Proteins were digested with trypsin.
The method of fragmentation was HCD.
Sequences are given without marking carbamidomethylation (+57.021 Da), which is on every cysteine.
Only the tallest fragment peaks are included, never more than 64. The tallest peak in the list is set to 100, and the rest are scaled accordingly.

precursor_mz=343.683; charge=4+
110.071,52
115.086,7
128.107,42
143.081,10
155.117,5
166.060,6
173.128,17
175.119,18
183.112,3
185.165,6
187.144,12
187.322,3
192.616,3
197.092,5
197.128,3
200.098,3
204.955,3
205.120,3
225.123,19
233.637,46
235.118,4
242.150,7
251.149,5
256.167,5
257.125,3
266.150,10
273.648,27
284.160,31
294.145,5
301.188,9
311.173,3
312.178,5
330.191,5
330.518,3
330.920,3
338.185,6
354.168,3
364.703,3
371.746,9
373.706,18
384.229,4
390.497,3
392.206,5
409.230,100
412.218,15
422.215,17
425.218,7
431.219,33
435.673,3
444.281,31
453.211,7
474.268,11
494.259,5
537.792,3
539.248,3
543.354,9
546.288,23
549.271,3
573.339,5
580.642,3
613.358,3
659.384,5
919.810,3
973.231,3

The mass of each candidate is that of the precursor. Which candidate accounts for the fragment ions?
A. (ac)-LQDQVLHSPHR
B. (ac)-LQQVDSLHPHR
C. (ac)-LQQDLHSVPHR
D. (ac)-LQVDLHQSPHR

Answer: B
For the b and y ions, the match counts are 6 for A, 11 for B, 6 for C and 5 for D.

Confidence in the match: very high
Labelled peaks:
immonium H 110.07
a1 128.11
y1 175.12
y3++ 205.12
int. HP 235.12
int. LH 251.15
a2 256.17
int. QQ 257.13
b2-H2O 266.15
y4++ 273.65
b2 284.16
y2 312.18
y5++ 330.19
y6-H2O++ 364.70
y6++ 373.71
y3-NH3 392.21
y3 409.23
b3 412.22
y7-H2O++ 422.22
y7++ 431.22
int. DSLH 453.21
b4-NH3 494.26
y4 546.29